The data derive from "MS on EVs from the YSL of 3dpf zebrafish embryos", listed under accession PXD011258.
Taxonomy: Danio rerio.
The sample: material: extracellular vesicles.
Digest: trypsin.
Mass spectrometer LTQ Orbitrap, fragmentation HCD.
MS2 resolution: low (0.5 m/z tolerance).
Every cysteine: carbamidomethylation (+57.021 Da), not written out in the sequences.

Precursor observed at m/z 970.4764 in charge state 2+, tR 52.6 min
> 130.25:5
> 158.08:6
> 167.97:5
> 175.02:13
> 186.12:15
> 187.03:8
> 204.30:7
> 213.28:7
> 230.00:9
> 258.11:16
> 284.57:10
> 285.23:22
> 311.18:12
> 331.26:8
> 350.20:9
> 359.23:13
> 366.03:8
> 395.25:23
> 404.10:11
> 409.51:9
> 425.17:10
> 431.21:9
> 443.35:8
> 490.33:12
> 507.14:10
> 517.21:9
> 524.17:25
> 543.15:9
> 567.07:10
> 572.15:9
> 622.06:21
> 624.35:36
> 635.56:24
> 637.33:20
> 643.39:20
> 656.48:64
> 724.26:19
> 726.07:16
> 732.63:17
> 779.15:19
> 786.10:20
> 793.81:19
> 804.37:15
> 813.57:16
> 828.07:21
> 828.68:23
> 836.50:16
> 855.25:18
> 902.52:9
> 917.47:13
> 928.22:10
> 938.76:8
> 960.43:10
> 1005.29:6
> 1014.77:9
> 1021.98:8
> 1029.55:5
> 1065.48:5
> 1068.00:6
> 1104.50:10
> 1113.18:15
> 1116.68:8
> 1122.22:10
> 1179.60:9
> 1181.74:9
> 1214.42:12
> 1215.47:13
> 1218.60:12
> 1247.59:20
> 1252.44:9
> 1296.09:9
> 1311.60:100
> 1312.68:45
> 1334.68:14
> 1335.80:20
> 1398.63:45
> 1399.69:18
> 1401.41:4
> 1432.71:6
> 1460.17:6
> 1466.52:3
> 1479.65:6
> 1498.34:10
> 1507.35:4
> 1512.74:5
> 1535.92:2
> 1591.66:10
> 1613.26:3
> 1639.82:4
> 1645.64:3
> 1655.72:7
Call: NAVGTVSPPSQSSGYIM[Oxidation]TK
Match confidence: 99%
Alternatives: -
Modified residues: oxidation on M17; Precursor mass error: +1.3 ppm; Explained intensity: 37%; Backbone bonds with an ion: 9 of 18; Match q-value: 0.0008; Protein's organism: Danio rerio; Order taken from the database: N1-A2, G4-T5, P9-Q11, S12-Y15, M17-K19
Fragment matches: 130.25 = y(1)-NH3 | 158.08 = a(2) | 167.97 = b(2)-H2O | 186.12 = b(2) | 285.23 = b(3) | 395.25 = y(3) | 425.17 = b(5)-H2O | 443.35 = b(5) | 490.33 = y(4)-H2O | 524.17 = b(6)-H2O | 656.48 = y(12)²⁺ | 828.68 = y(16)²⁺ | 902.52 = y(8) | 1214.42 = y(11) | 1252.44 = b(14)-NH3 | 1311.60 = y(12) | 1312.68 = y(12) iso1 | 1398.63 = y(13) | 1399.69 = y(13) iso1 | 1432.71 = b(15) | 1479.65 = y(14)-H2O | 1655.72 = y(16)